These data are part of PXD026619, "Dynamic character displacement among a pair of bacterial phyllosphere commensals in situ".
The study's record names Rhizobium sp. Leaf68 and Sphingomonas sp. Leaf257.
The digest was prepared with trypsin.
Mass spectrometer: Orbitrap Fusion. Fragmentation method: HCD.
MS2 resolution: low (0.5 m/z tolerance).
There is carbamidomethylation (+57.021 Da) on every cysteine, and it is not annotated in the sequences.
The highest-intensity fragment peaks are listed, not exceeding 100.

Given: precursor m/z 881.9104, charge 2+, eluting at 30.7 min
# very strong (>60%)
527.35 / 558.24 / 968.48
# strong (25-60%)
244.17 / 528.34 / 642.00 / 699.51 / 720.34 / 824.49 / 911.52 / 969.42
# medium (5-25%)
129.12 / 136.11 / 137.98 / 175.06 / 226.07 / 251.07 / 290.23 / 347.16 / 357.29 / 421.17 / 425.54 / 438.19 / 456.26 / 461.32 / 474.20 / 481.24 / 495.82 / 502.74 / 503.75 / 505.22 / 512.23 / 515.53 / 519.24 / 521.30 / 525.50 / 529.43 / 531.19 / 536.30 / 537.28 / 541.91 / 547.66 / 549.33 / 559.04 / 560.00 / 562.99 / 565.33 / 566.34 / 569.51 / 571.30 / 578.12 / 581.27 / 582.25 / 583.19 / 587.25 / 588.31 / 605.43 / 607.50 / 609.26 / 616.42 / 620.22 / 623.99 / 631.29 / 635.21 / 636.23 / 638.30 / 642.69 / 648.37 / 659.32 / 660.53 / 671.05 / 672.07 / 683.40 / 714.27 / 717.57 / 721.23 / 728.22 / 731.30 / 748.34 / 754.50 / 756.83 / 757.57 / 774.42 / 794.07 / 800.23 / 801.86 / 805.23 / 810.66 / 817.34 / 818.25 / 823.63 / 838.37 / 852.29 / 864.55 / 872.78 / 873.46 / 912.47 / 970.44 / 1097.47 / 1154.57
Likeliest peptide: YSDDKGWHDAQITAR 0.99
Observed mass: 1761.806 Da
Explained peaks: 175.06 = y1, 347.16 = y3, 588.31 = y5, 659.32 = y6, 774.42 = y7, 911.52 = y8, 456.26 = y8^2, 1097.47 = y9, 549.33 = y9^2, 1154.57 = y10, 642.00 = y11^2, 699.51 = y12^2, 756.83 = y13^2, 251.07 = b2, 481.24 = b4, 609.26 = b5, 852.29 = b7, 571.30 = y5-17, 581.27 = a5, 638.30 = a6, 872.78 = precursor-18^2, 912.47 = y8 isotope